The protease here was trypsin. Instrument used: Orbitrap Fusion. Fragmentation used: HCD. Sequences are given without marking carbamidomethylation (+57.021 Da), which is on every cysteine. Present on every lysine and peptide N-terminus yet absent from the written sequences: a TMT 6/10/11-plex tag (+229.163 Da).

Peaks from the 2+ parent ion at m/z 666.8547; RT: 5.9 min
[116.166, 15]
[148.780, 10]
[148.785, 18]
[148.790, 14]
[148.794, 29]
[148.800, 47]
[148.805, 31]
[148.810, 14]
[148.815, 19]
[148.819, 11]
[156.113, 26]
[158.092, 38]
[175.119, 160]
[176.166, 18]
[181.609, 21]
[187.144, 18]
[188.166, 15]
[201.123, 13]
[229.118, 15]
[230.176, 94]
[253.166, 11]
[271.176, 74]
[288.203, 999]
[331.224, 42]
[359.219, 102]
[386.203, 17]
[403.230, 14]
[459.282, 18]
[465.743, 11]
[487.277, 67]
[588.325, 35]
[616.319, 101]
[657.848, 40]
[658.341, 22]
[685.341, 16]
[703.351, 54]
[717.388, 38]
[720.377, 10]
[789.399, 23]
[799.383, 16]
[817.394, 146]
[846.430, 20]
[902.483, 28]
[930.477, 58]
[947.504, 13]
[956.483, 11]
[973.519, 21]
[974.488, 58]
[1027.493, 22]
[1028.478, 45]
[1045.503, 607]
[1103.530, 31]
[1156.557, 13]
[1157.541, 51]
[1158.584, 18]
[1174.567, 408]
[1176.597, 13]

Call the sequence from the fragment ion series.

From precursor m/z 666.8547 and charge 2+, the neutral mass comes to 1331.695 Da.

Starting from water plus a proton (19.018), the y series reads from the C-terminus:
y1 175.119: +156.101 = R
y2 288.203: +113.084 = L/I
y3 403.230: +115.027 = D
y 717.388: +314.158 = a gap, left open
y 846.430: +129.042 = E
y 974.488: +128.058 = Q
Subtracting the last y ion from MH+: 358.21 = E with the terminal +229.16

b series, read from the N-terminus, beginning at a proton (1.007):
b1 359.219: +358.212 = E with the terminal +229.16
b2 487.277: +128.058 = Q
b3 616.319: +129.042 = E
b4 703.351: +87.032 = S
b5 817.394: +114.043 = N
b6 930.477: +113.083 = L/I
b7 1045.503: +115.026 = D
b8 1158.584: +113.081 = L/I
Remaining mass between the last b ion and MH+ - H2O: 156.11 = R

Matched to EQESNLDLR, 1331.688 Da calc. These steps cannot tell L from I.

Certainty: very high, 99%
Ion assignments:
ion	m/z
y2+	288.203
b7+	1045.503
y1+	175.119
b5+	817.394
b1+	359.219
b3+	616.319
y2-NH3+	271.176
b2+	487.277
b6+	930.477
y8+	974.488
b4+	703.351
b7-NH3+	1028.478
a1+	331.224
parent-H2O++	657.848
y1-NH3+	158.092
y6+	717.388
a3+	588.325
a6+	902.483
a5+	789.399
b7-H2O+	1027.493
parent-NH3++	658.341
y7+	846.430
b8+	1158.584
a2+	459.282
y3-NH3+	386.203
b4-H2O+	685.341
b5-H2O+	799.383
internal LD	229.118
y3+	403.230
internal LD-CO	201.123
y8-H2O+	956.483